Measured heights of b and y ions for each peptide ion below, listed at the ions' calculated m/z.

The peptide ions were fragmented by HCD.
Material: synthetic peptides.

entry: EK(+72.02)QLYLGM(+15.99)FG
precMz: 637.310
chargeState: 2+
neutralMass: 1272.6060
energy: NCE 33
ions:
  - [223.108, 100, "y2"]
  - [330.166, 23, "b2"]
  - [367.690, 9, "b5²⁺"]
  - [370.143, 16, "y3"]
  - [424.232, 13, "b6²⁺"]
  - [427.165, 12, "y4"]
  - [452.742, 11, "b7²⁺"]
  - [458.225, 34, "b3"]
  - [540.249, 8, "y5"]
  - [571.309, 30, "b4"]
  - [734.372, 58, "b5"]
  - [904.477, 31, "b7"]

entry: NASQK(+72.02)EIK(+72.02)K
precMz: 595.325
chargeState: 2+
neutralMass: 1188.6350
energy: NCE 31
ions:
  - [147.113, 90, "y1"]
  - [186.087, 100, "b2"]
  - [273.119, 4, "b3"]
  - [301.151, 1, "b5²⁺"]
  - [347.229, 51, "y2"]
  - [422.214, 11, "b7²⁺"]
  - [459.269, 7, "y6²⁺"]
  - [460.313, 22, "y3"]
  - [502.785, 13, "y7²⁺"]
  - [538.303, 6, "y8²⁺"]
  - [589.356, 36, "y4"]
  - [601.294, 3, "b5"]
  - [730.337, 3, "b6"]
  - [789.472, 42, "y5"]
  - [843.421, 3, "b7"]
  - [917.530, 19, "y6"]
  - [1004.562, 77, "y7"]
  - [1043.537, 1, "b8"]
  - [1075.599, 5, "y8"]

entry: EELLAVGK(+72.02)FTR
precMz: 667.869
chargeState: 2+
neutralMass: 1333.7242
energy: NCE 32
ions:
  - [175.119, 27, "y1"]
  - [259.092, 88, "b2"]
  - [276.167, 8, "y2"]
  - [372.177, 29, "b3"]
  - [390.224, 7, "y6²⁺"]
  - [423.235, 8, "y3"]
  - [425.743, 1, "y7²⁺"]
  - [482.285, 2, "y8²⁺"]
  - [485.261, 6, "b4"]
  - [530.290, 3, "b9²⁺"]
  - [556.298, 9, "b5"]
  - [580.814, 1, "b10²⁺"]
  - [623.351, 11, "y4"]
  - [655.366, 2, "b6"]
  - [680.373, 94, "y5"]
  - [779.441, 53, "y6"]
  - [850.478, 100, "y7"]
  - [912.504, 1, "b8"]
  - [963.562, 48, "y8"]
  - [1076.646, 20, "y9"]
  - [1205.689, 1, "y10"]

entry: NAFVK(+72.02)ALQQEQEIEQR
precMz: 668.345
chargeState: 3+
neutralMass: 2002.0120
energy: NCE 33
ions:
  - [175.119, 66, "y1"]
  - [186.087, 47, "b2"]
  - [303.178, 67, "y2"]
  - [333.156, 59, "b3"]
  - [432.220, 79, "y3"]
  - [432.224, 79, "b4"]
  - [545.304, 62, "y4"]
  - [632.340, 25, "b5"]
  - [674.347, 78, "y5"]
  - [686.347, 23, "y11²⁺"]
  - [703.377, 45, "b6"]
  - [802.405, 100, "y6"]
  - [816.461, 12, "b7"]
  - [931.448, 72, "y7"]
  - [944.520, 7, "b8"]
  - [1059.506, 65, "y8"]
  - [1187.565, 30, "y9"]
  - [1371.686, 18, "y11"]

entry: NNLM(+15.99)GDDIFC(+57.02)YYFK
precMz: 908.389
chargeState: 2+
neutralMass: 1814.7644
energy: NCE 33
ions:
  - [147.113, 32, "y1"]
  - [229.093, 100, "b2"]
  - [294.181, 44, "y2"]
  - [342.177, 56, "b3"]
  - [457.245, 42, "y3"]
  - [489.213, 8, "b4"]
  - [620.308, 28, "y4"]
  - [1327.566, 12, "y10"]